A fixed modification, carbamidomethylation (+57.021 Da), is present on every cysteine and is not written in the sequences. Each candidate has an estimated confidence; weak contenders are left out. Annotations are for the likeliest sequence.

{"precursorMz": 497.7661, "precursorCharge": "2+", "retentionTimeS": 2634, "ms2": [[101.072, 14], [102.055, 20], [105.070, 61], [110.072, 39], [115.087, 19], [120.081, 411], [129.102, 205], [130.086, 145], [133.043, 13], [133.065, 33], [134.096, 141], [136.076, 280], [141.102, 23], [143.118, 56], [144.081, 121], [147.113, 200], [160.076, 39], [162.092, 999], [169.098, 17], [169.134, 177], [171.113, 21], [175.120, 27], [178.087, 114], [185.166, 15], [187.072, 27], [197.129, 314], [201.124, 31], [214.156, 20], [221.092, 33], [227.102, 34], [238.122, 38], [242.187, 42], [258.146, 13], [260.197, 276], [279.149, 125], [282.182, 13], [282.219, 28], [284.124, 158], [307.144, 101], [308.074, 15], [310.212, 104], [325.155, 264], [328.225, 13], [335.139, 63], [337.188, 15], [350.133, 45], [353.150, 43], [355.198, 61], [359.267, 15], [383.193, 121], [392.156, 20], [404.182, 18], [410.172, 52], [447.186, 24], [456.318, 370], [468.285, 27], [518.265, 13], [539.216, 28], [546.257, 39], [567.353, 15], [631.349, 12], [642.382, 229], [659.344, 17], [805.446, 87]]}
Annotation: 162.09 [a1] | 120.08 [Imm-F] | 456.32 [y4] | 197.13 [internal PV] | 136.08 [Imm-Y] | 260.20 [y2] | 325.16 [a2] | 642.38 [y6] | 129.10 [y1-H2O] | 147.11 [y1] | 169.13 [internal PV-CO] | 284.12 [internal GEP] | 130.09 [y1-NH3] | 383.19 [internal GEPV] | 310.21 [internal PVI] | 805.45 [y7] | 335.14 [b2-H2O] | 410.17 [b3] | 350.13 [internal YGE] | 353.15 [b2] | 242.19 [y2-H2O] | 227.10 [internal EP] | 221.09 [internal YG] | 539.22 [b4] | 187.07 [internal GE] | 447.19 [internal YGEP] | 102.06 [Imm-E] | 567.35 [y5-H2O] | 359.27 [y3]
Assignment: (+42.01)-FYGEPVIK
ID confidence: confident
Elemental formula: C49H71N9O13
Calculated mass: 993.5171 Da
Intensity explained: 78%
Precursor neutral mass: 993.518 Da
Residues whose order the peaks leave open: none

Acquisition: Organism: Homo sapiens. Digestion protease: trypsin. Peptides were fragmented with HCD.